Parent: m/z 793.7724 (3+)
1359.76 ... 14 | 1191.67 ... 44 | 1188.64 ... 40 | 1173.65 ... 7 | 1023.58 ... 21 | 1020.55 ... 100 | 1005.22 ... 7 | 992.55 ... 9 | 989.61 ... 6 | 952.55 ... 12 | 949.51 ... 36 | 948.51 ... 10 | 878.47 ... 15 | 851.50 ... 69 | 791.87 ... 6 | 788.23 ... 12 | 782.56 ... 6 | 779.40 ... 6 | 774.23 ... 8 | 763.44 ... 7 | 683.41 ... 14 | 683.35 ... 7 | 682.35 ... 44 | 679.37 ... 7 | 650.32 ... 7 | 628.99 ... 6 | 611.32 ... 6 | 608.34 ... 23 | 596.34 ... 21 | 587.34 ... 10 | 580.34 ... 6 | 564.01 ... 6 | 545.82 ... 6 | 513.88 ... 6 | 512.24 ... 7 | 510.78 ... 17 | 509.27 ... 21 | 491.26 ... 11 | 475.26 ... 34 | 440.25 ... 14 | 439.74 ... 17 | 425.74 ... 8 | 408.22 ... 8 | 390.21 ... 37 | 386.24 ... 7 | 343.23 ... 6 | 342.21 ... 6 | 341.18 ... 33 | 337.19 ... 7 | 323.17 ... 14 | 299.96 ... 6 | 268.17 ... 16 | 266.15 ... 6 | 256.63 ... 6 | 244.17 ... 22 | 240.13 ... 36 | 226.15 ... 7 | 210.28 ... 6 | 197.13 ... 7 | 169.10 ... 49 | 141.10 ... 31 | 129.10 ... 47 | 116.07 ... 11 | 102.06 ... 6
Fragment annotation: {"244.17": "y_2", "343.23": "y_3", "683.41": "y_7", "342.21": "y_7^2", "851.50": "y_9", "952.55": "y_10", "1023.58": "y_11", "1191.67": "y_13", "596.34": "y_13^2", "1359.76": "y_15", "512.24": "b_6", "256.63": "b_6^2", "611.32": "b_7", "682.35": "b_8", "779.40": "b_9", "390.21": "b_9^2", "878.47": "b_10", "439.74": "b_10^2", "949.51": "b_11", "475.26": "b_11^2", "1020.55": "b_12", "510.78": "b_12^2", "1188.64": "b_14", "129.10": "y_1-18", "226.15": "y_2-18", "1173.65": "y_13-18", "587.34": "y_13-18^2", "169.10": "b_2-17", "266.15": "b_3-17", "323.17": "b_4-17", "992.55": "a_12", "197.13": "int(PV)", "240.13": "int(AAP)", "268.17": "int(VAP)", "337.19": "int(APAP)", "341.18": "int(PAAT)", "408.22": "int(PAPAA)", "440.25": "int(PTAAV)", "509.27": "int(PAPAAT)"}
Possible peptides:
1. KGPGGDVAPVAAPAPAATPAPTAAVPK: confident
Molecular formula: C107H175N29O32
Share of listed intensity explained: 80%
Bond coverage: 14 of 26
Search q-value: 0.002

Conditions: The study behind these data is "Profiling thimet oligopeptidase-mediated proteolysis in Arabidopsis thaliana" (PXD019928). Sample organism: Arabidopsis thaliana. Experimental condition: strain: Col-0; material: leaf (rosette); time: 6 weeks; extract: TCA/acetone extract, SCX peptide enrichment. Digestion of the proteins employed trypsin. The mass spectrometer used for acquisition was Q Exactive HF-X.